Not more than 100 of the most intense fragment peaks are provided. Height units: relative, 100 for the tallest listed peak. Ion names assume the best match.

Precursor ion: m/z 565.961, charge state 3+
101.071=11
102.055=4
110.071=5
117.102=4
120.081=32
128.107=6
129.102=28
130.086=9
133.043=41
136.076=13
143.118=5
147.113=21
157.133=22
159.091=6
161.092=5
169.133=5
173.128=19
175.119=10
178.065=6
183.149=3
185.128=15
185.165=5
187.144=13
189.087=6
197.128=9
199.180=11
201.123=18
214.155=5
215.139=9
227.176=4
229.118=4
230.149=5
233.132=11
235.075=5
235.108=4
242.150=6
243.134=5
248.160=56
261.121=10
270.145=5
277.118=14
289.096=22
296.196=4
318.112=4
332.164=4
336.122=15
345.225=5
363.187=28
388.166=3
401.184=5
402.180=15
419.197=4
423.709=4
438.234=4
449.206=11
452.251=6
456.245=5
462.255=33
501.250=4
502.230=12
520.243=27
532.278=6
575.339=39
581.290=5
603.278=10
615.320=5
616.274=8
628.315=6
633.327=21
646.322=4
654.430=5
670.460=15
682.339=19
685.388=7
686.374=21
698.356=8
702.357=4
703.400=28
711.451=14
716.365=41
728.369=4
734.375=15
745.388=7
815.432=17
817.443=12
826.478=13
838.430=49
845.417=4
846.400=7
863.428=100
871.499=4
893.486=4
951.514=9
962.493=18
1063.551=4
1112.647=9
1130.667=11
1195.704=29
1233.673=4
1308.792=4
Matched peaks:
m/z 101.071: imm Q
m/z 129.102: y1-H2O
m/z 130.086: y1-NH3
m/z 133.043: imm C(cam)
m/z 147.113: y1
m/z 157.133: internal IA-CO
m/z 161.092: a2
m/z 173.128: internal TV-CO
m/z 185.128: internal IA
m/z 187.144: internal LT-CO
m/z 189.087: b2
m/z 197.128: internal LT-H2O
m/z 201.123: internal TV
m/z 214.155: internal QI-CO
m/z 215.139: internal LT
m/z 230.149: y2-H2O
m/z 235.075: internal SM[Oxidation]
m/z 242.150: internal QI
m/z 248.160: y2
m/z 289.096: internal C[Carbamidomethyl]Q
m/z 318.112: b3-H2O
m/z 332.164: internal M[Oxidation]IA
m/z 336.122: b3
m/z 363.187: y3
m/z 388.166: internal VC[Carbamidomethyl]Q
m/z 402.180: internal C[Carbamidomethyl]QI
m/z 419.197: internal SM[Oxidation]IA
m/z 423.709: y7-NH3++
m/z 449.206: b4
m/z 456.245: b5-CH4SO
m/z 462.255: y4
m/z 501.250: internal VC[Carbamidomethyl]QI
m/z 502.230: b5-H2O
m/z 520.243: b5
m/z 532.278: y9++
m/z 575.339: y5
m/z 615.320: b6-H2O
m/z 633.327: b6
m/z 685.388: y6-H2O
m/z 686.374: y6-NH3
m/z 703.400: y6
m/z 716.365: b7-H2O
m/z 734.375: b7
m/z 745.388: y13-H2O++
m/z 815.432: b8-H2O
m/z 845.417: y7-H2O
m/z 846.400: y7-NH3
m/z 863.428: y7
m/z 962.493: y8
m/z 1063.551: y9
First choice: TSM[Oxidation]IALTVC[Carbamidomethyl]QIVDTK
Match probability: 0.99
Mods: oxidation on M3 and carbamidomethylation on C9; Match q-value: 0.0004; Neutral mass: 1694.861 Da; Stretches of unproven order: T1-S2

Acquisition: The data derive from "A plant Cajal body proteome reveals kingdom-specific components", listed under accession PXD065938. Source organism: Nicotiana benthamiana. Sample conditions: material: leaf nuclear fractions and isolated Cajal bodies; extract: fluorescence-activated sorted nuclei and particles, crosslink reversed; method: label-free, Orbitrap Exploris 480, top20 HCD; pooled peak list. Digestion: trypsin. Fragment peaks have been charge-reduced to 1+ wherever their charge could be determined.